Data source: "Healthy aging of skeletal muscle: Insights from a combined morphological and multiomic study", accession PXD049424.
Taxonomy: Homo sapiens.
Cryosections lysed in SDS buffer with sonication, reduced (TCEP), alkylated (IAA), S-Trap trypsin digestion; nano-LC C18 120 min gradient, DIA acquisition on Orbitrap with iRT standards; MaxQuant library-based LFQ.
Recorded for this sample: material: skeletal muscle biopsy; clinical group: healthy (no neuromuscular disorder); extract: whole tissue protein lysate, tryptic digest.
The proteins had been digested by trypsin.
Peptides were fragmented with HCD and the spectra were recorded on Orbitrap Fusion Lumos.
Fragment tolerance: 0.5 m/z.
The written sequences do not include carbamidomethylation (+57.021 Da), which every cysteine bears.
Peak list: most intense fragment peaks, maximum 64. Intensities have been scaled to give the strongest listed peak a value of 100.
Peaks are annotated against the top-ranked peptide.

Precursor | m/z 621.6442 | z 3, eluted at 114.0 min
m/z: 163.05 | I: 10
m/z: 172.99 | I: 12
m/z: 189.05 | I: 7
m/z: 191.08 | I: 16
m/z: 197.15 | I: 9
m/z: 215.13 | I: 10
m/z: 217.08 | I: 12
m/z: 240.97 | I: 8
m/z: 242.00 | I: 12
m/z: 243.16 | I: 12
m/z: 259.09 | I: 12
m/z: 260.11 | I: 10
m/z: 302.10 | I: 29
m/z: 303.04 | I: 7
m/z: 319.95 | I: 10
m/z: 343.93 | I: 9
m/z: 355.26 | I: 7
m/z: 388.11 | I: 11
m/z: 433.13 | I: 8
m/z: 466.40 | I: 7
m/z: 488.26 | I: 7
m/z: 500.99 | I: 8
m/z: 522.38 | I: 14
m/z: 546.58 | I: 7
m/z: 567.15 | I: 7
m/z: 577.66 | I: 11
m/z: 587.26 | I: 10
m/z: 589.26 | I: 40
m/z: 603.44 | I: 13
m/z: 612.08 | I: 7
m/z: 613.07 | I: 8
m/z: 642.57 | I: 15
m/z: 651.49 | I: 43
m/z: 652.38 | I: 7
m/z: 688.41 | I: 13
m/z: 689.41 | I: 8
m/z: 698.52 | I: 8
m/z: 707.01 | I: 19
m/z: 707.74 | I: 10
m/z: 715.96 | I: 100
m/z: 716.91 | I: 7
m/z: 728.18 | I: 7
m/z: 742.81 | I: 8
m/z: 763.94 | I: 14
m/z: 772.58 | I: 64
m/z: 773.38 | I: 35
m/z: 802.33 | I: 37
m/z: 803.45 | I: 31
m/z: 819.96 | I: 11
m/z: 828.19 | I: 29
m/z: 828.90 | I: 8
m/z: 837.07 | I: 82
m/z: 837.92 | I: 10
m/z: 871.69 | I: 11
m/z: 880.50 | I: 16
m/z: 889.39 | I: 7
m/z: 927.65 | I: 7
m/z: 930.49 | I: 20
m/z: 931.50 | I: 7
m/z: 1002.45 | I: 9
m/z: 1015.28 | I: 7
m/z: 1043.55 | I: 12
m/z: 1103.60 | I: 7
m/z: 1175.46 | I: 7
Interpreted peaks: {"259.09": "y5++", "522.38": "y9++", "587.26": "y10++", "763.94": "y13-H2O++", "772.58": "y13++", "802.33": "b13++", "837.07": "y14++", "930.49": "y8", "931.50": "y8 iso1", "1043.55": "y9"}
Possible peptides:
1) (+42.01)-M(+15.99)EEDQELERKISGLK: 0.90
PTMs: acetylation on the N-terminus and oxidation on M1 | Error: +0.9 ppm | Measured neutral mass: 1861.911 Da | Stretches of unproven order: E3-Q5, E8-K10, I11-G13, L14-K15